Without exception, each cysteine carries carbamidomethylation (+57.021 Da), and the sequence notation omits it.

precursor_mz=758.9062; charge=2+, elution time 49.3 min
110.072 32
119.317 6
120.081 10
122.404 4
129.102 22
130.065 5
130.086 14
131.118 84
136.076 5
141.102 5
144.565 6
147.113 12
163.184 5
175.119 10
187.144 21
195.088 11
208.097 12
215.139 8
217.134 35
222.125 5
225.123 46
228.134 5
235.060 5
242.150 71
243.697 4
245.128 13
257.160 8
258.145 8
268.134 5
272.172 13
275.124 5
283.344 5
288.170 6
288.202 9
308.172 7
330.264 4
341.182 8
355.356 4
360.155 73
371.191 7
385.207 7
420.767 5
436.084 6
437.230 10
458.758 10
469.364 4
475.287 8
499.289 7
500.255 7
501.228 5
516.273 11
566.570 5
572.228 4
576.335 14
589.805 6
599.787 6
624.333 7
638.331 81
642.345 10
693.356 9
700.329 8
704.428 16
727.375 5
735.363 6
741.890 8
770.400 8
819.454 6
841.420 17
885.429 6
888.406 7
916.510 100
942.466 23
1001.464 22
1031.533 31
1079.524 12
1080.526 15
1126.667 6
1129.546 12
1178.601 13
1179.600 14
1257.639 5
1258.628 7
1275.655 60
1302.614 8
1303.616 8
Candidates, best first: {"LQPFDPDKTSLQK": 0.99}
Modified residues: none | Chemical formula: C68H109N17O22 | Monoisotopic mass: 1515.7933 Da | Precursor error: +3.0 ppm | Matched intensity: 59% | Backbone bonds with an ion: 10 of 12 | Neutral mass: 1515.798 Da | Peptide ends: one end was not made by the enzyme
Peaks accounted for:
916.510	y8
638.331	y11^2+
360.155	int(PFD)
242.150	b2
1275.655	y11
225.123	b2-17
217.134	int(PF-28)
1031.533	y9
129.102	y1-18
704.428	y6
576.335	y5
1179.600	y10 M+1
130.086	y1-17
245.128	int(PF)
1178.601	y10
147.113	y1
1129.546	b10
516.273	y9^2+
458.758	y8^2+
642.345	int(PDKTSL)
120.081	imm F
693.356	y12-18^2+
700.329	int(PFDPDK)
341.182	int(PDK)
258.145	y2-17
257.160	y2-18
475.287	y4
1258.628	y11-17
819.454	y7
589.805	y10^2+
1257.639	y11-18

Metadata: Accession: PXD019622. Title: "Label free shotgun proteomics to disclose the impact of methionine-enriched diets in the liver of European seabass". This sample is of Dicentrarchus labrax origin. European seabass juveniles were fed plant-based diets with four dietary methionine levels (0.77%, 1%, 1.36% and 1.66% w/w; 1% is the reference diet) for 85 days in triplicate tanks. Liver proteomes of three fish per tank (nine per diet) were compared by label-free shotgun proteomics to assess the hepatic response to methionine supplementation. Sample conditions: material: liver; time: 85 days of feeding. The proteins had been digested by trypsin. The measurements were made on Q Exactive.